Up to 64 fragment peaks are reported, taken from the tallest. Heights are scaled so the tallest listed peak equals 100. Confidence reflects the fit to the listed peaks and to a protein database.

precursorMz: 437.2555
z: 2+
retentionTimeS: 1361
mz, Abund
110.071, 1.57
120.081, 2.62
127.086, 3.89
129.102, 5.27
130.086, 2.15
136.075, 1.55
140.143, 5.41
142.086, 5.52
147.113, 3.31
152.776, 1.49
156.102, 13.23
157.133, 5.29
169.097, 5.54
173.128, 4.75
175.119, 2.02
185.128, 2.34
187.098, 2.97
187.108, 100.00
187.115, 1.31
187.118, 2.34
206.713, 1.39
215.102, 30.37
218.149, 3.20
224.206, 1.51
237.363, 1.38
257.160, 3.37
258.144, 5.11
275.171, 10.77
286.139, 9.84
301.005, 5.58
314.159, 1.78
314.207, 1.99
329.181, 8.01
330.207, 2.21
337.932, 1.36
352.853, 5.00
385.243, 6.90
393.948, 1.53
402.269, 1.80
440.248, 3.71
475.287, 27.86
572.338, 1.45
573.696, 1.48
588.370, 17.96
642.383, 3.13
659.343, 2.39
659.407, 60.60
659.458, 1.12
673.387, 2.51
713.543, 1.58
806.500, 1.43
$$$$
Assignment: DVAIK(lac)QK [likely, 75%]
Measured neutral mass: 872.496 Da
Peak labels: 129.102 [y1-H2O], 130.086 [y1-NH3], 147.113 [y1], 157.133 [AI-CO internal], 185.128 [AI internal], 187.108 [a2], 215.102 [b2], 257.160 [y2-H2O], 258.144 [a3], 275.171 [y2], 286.139 [b3], 314.207 [IK(lac) internal], 329.181 [K(lac)Q internal], 330.207 [y5^2+], 385.243 [AIK(lac) internal], 475.287 [y3], 588.370 [y4], 642.383 [y5-NH3], 659.407 [y5]

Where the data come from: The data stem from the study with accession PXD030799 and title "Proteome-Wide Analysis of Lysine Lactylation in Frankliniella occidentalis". Organism(s): Frankliniella sp. BIOUG14947-G11. Conditions of this sample: material: whole insect; extract: anti-lactyllysine immunoaffinity enrichment. Digestion of the proteins employed trypsin. These are HCD spectra acquired on Q Exactive HF.